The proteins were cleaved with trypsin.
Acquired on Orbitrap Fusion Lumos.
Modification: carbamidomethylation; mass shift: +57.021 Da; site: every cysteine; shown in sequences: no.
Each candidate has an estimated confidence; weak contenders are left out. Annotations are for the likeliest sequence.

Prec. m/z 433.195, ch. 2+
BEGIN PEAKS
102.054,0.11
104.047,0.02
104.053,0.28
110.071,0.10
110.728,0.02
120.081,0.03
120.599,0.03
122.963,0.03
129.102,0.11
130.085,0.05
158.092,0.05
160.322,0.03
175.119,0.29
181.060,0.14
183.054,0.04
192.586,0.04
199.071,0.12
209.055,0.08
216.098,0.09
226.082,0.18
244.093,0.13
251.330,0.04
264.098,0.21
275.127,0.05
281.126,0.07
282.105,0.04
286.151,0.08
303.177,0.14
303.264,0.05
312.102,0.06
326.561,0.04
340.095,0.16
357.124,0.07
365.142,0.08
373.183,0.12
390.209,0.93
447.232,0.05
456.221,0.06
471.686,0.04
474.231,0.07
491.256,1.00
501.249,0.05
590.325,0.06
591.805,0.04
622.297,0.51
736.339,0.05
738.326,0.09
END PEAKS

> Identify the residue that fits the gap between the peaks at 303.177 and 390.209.
Observed difference: 87.032. Matching residue: serine (S). Residue mass: 87.032.

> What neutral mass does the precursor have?
From (m/z − 1.00728) × 2 we get 864.375 Da.

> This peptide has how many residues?
It contains 7 residues.

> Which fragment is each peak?
| m/z | ion |
|---|---|
| 102.05 | a1 |
| 104.05 | Imm-M |
| 158.09 | y1-NH3 |
| 175.12 | y1 |
| 216.10 | a2 |
| 226.08 | b2-H2O |
| 244.09 | b2 |
| 286.15 | y2-NH3 |
| 303.18 | y2 |
| 357.12 | b3-H2O |
| 373.18 | y3-NH3 |
| 390.21 | y3 |
| 474.23 | y4-NH3 |
| 491.26 | y4 |
| 622.30 | y5 |
| 736.34 | y6 |

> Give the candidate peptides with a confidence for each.
ENMTSQR
Posterior probability: 0.99

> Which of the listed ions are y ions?
y1, y2, y3, y4, y5 and y6.

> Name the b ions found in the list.
b2.

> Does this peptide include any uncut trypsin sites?
None present.

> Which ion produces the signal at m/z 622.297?
m/z 622.297 = y5; the last 5 residues (MTSQR), charge 1+.